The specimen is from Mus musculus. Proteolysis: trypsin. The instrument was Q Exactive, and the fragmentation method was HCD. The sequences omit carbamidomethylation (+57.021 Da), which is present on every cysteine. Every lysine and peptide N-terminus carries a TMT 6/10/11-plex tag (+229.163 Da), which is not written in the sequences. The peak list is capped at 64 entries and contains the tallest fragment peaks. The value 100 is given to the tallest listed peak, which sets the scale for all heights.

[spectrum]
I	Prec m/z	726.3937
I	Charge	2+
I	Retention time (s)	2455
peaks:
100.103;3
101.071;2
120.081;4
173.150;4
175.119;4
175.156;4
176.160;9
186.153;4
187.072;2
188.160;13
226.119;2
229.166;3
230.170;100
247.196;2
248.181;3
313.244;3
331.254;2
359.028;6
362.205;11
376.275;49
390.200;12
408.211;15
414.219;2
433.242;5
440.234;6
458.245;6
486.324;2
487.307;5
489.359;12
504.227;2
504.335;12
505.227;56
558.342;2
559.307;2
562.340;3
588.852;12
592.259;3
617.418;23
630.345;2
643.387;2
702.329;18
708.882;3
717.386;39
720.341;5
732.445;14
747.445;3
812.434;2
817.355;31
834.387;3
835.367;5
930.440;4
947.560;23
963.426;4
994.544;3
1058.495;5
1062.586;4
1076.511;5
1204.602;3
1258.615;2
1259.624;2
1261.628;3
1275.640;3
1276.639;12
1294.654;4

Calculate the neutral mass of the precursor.
1450.773 Da, which is the difference m/z − 1.00728 multiplied by 2.

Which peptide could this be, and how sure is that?
CN[+0.9840]SLEEIK
Match confidence: 99%

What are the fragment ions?
cleaved tag at 230.170; b2 at 505.227; y1 at 376.275; precursor-H2O²⁺ at 717.386; b5-NH3 at 817.355; y6 at 947.560; b1 at 390.200; y2 at 489.359; a1 at 362.205; b7-H2O at 1058.495; b7 at 1076.511; b6 at 963.426; y7 at 1062.586; b5 at 834.387; b3 at 592.259; y4 at 747.445

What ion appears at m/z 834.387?
mz=834.387; ion=b5; description=the first 5 residues (CNSLE), charge 1+

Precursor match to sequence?
The calculated m/z is 726.3944, so the error is -1.0 ppm.

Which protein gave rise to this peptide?
Spectrin alpha chain, non-erythrocytic 1 (Sptan1, P16546), residues 2120 to 2127.